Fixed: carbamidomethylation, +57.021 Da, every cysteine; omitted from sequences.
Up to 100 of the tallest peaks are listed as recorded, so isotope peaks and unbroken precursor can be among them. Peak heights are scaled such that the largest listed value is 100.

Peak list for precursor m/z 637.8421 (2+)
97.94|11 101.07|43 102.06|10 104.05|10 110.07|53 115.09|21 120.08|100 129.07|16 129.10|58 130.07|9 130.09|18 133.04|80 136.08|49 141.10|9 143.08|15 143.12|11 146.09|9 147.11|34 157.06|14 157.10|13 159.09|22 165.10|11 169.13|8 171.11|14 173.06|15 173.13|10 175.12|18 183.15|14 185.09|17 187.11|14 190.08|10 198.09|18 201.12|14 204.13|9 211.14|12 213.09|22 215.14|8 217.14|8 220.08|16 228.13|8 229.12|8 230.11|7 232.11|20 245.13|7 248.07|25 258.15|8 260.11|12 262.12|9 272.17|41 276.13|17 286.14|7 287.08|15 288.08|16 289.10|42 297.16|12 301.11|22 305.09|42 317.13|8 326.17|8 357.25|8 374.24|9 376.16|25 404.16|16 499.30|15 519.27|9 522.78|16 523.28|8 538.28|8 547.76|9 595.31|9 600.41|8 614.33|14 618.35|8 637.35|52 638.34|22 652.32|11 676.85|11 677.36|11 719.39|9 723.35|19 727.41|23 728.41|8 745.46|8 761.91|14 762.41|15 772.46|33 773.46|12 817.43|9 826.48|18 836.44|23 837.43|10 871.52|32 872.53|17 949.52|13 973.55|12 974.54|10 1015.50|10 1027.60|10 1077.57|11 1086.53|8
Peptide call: CSGVVGDLLNIK
Confidence: 0.99
Other candidates: none close
PTMs: only the fixed ones | Chemical formula: C54H95N15O18S | Calculated monoisotopic mass: 1273.6700 Da | Bond coverage: 7 of 11 | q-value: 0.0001 | Taxon: Nematostella vectensis | Measured neutral mass: 1273.670 Da | Residues whose order the peaks leave open: C1-S2, G6-D7, N10-I11
Peak labels:
129.10	y1-H2O
130.09	y1-NH3
133.04	a1
147.11	y1
220.08	a2
248.07	b2
286.14	int(GDL)
287.08	b3-H2O
305.09	b3
374.24	y3
376.16	a4
404.16	b4
600.41	y5
772.46	y7
773.46	y7 M+1
871.52	y8
872.53	y8 M+1

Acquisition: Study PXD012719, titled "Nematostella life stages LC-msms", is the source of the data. Biological source: Nematostella vectensis. Digestion: trypsin. Spectra were recorded on Q Exactive using HCD fragmentation.